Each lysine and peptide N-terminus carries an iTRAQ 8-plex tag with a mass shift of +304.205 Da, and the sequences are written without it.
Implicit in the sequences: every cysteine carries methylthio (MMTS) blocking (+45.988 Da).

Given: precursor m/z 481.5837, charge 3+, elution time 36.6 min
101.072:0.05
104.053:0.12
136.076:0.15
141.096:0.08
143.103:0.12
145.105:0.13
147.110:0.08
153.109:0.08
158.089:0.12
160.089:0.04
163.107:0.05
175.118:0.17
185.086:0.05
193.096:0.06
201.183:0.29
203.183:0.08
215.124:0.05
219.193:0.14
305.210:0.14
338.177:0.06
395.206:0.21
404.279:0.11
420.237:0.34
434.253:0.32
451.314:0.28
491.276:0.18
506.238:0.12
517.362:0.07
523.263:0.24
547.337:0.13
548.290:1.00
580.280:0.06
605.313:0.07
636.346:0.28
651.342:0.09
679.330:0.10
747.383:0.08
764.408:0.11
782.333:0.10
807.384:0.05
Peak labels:
* 175.118 = y(1) +R
* 338.177 = y(2) +Y
* 395.206 = y(3) +G
* 523.263 = y(4) +Q
* 636.346 = y(5) +L
* 764.408 = y(6) +Q
* 420.237 = b(1) +D
* 491.276 = b(2) +A
* 548.290 = b(3) +G
* 679.330 = b(4) +M
* 807.384 = b(5) +Q
* 158.089 = y(1)-NH3
* 506.238 = y(4)-NH3
* 747.383 = y(6)-NH3
* 651.342 = a(4)
* 104.053 = immonium M
* 136.076 = immonium Y
* 305.210 = intact tag
Possible peptides:
1. DAGMQLQGYR 0.99
Mods: only the fixed ones | Calculated monoisotopic mass: 1441.7291 Da | Precursor mass error: +0.2 ppm | Share of listed intensity explained: 59% | Bond coverage: 9 of 9 | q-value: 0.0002 | Source protein: Aspartate aminotransferase, mitochondrial (GOT2, P00505) | Organism: Homo sapiens | Observed mass: 1441.729 Da | Residues the ladder does not order: none

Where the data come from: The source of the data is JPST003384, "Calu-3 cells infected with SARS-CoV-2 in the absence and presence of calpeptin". The sample is from Homo sapiens. Experimental condition: strain: Calu-3; material: cells. Digestion enzyme: trypsin. Which instrument? TripleTOF 5600.